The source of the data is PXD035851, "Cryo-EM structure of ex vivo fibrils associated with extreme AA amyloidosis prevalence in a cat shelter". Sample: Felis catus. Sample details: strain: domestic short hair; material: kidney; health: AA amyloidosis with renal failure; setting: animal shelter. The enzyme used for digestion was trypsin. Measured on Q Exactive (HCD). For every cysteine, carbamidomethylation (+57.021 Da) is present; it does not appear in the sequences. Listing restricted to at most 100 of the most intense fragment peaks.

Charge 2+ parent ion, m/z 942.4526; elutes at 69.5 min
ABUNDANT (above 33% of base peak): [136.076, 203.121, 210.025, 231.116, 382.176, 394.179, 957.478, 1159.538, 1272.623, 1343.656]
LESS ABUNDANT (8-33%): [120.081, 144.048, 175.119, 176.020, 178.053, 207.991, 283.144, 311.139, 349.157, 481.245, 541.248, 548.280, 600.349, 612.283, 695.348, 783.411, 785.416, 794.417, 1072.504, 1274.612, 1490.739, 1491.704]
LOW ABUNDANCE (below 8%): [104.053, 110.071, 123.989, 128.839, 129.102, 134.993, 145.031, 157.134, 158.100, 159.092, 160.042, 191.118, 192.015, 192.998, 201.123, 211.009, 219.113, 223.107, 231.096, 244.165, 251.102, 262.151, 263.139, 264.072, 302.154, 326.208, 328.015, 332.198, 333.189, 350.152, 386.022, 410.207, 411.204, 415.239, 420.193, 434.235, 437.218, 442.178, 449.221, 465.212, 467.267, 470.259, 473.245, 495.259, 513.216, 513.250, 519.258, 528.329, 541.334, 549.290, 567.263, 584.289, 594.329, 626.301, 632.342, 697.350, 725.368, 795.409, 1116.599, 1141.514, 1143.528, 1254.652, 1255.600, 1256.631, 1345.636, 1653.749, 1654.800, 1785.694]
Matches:
1. MVYFAISDYVFNTASR (secure)
Modified residues: none
Error: -0.9 ppm
Bond coverage: 14 of 15
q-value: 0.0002
Protein's organism: Felis catus
Ions assigned:
y10 1159.54
Y immonium 136.08
b2 231.12
a2 203.12
y11 1272.62
b3 394.18
y8 957.48
y12 1343.66
internal YFA 382.18
y6 695.35
y9 1072.50
internal YF 311.14
internal YF-CO 283.14
F immonium 120.08
b5 612.28
y7 794.42
y13 1490.74
internal VYFA 481.25
y5 548.28
y1 175.12
b4 541.25
internal VYF 410.21
y2 262.15
internal VY 263.14
y4 434.24
internal FA 219.11
a5 584.29
y3 333.19
internal YFAI 495.26
internal IS 201.12
internal FA-CO 191.12
M immonium 104.05
a4 513.25
internal FAI 332.20
b6 725.37
y11-NH3 1255.60